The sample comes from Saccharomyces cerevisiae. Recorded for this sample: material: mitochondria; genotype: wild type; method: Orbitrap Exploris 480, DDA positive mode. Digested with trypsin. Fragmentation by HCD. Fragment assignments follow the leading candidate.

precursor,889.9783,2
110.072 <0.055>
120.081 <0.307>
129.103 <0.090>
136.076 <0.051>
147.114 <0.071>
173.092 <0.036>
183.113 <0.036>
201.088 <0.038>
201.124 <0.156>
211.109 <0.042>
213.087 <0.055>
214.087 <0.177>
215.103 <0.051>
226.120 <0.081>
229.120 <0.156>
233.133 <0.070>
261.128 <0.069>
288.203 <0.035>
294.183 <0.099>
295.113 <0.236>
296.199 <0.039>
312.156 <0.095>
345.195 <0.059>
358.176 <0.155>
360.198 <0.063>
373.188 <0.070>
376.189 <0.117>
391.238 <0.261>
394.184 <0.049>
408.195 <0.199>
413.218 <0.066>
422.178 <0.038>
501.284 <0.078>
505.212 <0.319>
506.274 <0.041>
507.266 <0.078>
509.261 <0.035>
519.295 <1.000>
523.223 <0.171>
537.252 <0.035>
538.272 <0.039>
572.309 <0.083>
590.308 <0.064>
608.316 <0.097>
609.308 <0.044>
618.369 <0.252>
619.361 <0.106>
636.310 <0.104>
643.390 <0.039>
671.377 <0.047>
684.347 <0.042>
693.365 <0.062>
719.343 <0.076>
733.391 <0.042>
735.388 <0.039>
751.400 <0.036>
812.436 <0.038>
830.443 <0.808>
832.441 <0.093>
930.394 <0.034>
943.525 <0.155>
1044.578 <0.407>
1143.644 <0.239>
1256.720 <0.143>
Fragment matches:
147.114	y1 +K
294.183	y2 +F
519.295	y5 +PGA
618.369	y6 +V
733.391	y7 +D
830.443	y8 +P
943.525	y9 +L
1044.578	y10 +T
1143.644	y11 +V
1256.720	y12 +L
229.120	b2 +EV
376.189	b3 +F
523.223	b4 +M[Oxidation]
636.310	b5 +L
735.388	b6 +V
129.103	y1-H2O
812.436	y8-H2O
211.109	b2-H2O
358.176	b3-H2O
505.212	b4-H2O
572.309	b5-CH4SO
671.377	b6-CH4SO
201.124	a2
608.316	a5
213.087	internal PD
215.103	internal DV
226.120	internal PGA
233.133	internal M[Oxidation]L-CO
261.128	internal M[Oxidation]L
295.113	internal FM[Oxidation]
312.156	internal PDV
360.198	internal M[Oxidation]LV
373.188	internal PGAF
394.184	internal VFM[Oxidation]
408.195	internal FM[Oxidation]L
507.266	internal VFM[Oxidation]L
120.081	imm F
Peptide: EVFM[Oxidation]LVTLPDVPGAFK - 0.99
PTMs: oxidation on M4
Chemical formula: C84H131N17O23S
Monoisotopic mass: 1777.9324 Da
Precursor mass error: +5.4 ppm
Source protein: Threonine dehydratase, mitochondrial (ILV1, P00927)
Location: 392-407
Taxon: Saccharomyces cerevisiae
Order not fixed by the main ion series: E1-V2, P12-A14